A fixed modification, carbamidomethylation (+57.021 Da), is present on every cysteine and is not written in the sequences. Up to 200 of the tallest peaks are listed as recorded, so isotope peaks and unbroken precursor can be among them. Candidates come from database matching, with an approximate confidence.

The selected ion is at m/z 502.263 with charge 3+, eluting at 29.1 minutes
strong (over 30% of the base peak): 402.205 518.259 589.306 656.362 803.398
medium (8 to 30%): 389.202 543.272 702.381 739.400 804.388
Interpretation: KGDLELM(ox)LAEANGK
Certainty: fairly high
Elemental formula: C63H109N17O23S
Calculated monoisotopic mass: 1503.7603 Da
Intensity explained: 68%
Cleavages seen: 3 of 13
Taxon: Arabidopsis thaliana
Neutral mass: 1503.767 Da
Identified fragments:
402.205	b7(2+)
518.259	y5
656.362	b6
702.381	y7
739.400	b7-CH4SO
803.398	b7

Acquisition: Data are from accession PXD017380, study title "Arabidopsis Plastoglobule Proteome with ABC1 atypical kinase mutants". The sample under study is from Arabidopsis thaliana. Experimental condition: strain: Col-0; time: 2.5 weeks growth; medium: soil, 16 hour photoperiod. Protease used: trypsin. Analysis was carried out on Q Exactive.